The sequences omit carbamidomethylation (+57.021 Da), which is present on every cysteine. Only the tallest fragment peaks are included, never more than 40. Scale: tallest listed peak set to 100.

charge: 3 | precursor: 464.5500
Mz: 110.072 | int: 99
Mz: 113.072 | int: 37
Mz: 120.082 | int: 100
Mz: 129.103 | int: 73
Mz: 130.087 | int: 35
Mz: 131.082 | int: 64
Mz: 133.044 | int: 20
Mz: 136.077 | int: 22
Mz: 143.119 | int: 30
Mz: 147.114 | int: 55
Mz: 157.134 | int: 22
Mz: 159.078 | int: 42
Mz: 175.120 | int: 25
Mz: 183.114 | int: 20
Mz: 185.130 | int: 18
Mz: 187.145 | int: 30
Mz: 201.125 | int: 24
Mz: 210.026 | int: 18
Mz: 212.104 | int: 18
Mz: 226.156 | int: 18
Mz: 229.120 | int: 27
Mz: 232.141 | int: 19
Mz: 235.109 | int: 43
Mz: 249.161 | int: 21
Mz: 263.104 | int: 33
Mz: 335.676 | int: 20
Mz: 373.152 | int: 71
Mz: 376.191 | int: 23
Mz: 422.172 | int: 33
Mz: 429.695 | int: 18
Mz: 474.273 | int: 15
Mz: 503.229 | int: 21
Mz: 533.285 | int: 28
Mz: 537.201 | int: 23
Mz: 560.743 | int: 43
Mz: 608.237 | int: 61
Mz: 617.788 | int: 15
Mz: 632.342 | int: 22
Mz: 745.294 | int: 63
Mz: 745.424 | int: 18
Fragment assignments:
mz,ion
120.08,immonium F
110.07,immonium H
129.10,y1-H2O+
373.15,y6++
131.08,a2+
745.29,y6+
608.24,y5+
147.11,y1+
235.11,int N[Deamidated]F-CO
560.74,y9++
159.08,b2+
130.09,y1-NH3+
263.10,int N[Deamidated]F
422.17,y3+
229.12,int IN[Deamidated]
201.13,int IN[Deamidated]-CO
376.19,int IN[Deamidated]F
537.20,y4+
503.23,y8++
133.04,immonium C(cam)
429.70,y7++
Ranking:
1) GTIN[Deamidated]FLHADCDK	0.99
Mods: deamidation on N4 | Monoisotopic mass: 1390.6187 Da | Error: +6.8 ppm | Bond coverage: 9 of 11 | From protein: Endoplasmic reticulum resident protein 44 (ERP44, Q9BS26) | Precursor neutral mass: 1390.628 Da | Residues the ladder does not order: G1-T2, C10-D11

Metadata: Sample source (organism): Homo sapiens. Sample conditions: method: Q Exactive, LC-MS/MS. Cleavage enzyme: trypsin. Fragmented by HCD.